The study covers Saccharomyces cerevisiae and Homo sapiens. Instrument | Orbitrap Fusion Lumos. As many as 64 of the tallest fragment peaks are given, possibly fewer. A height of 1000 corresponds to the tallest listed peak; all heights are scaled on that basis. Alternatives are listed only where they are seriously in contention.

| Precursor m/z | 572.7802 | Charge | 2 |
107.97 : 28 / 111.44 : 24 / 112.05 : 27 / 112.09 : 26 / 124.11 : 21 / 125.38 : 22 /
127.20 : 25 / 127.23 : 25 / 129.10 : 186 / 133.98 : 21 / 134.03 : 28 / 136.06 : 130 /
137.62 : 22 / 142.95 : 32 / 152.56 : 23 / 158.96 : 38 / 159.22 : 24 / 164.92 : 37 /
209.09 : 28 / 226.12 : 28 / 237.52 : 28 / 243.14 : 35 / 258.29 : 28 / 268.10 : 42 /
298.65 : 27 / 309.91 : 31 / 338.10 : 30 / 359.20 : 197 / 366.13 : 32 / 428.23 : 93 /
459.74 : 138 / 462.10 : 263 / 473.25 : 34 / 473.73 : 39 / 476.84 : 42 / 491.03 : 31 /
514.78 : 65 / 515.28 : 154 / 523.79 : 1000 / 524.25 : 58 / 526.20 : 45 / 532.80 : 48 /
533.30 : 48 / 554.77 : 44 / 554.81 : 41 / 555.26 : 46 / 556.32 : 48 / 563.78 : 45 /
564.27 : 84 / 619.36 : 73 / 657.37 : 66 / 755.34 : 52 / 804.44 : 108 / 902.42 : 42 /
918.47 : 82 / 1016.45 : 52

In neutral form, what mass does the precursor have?
1143.546 Da; that is (m/z − 1.00728) times 2.

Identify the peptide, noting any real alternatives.
* KNFTKS[Phospho]PSR | firm, 99%

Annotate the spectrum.
112.09: imm R-NH3
226.12: b2-NH3
243.14: b2
359.20: y3
428.23: y4-H3PO4
459.74: y8-H3PO4++
473.25: b4-H2O
523.79: precursor-H3PO4++
526.20: y4
556.32: y5-H3PO4
563.78: precursor-H2O++
564.27: precursor-NH3++
619.36: b5
657.37: y6-H3PO4
755.34: y6
804.44: y7-H3PO4
902.42: y7
918.47: y8-H3PO4
1016.45: y8

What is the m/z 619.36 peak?
The identity of the m/z 619.36 peak is b5: the first 5 residues (KNFTK), charge 1+.

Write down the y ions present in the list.
y3, y4, y6, y7 and y8.

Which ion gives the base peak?
The peak at m/z 523.79 is precursor-H3PO4++: the whole peptide after loss of phosphoric acid.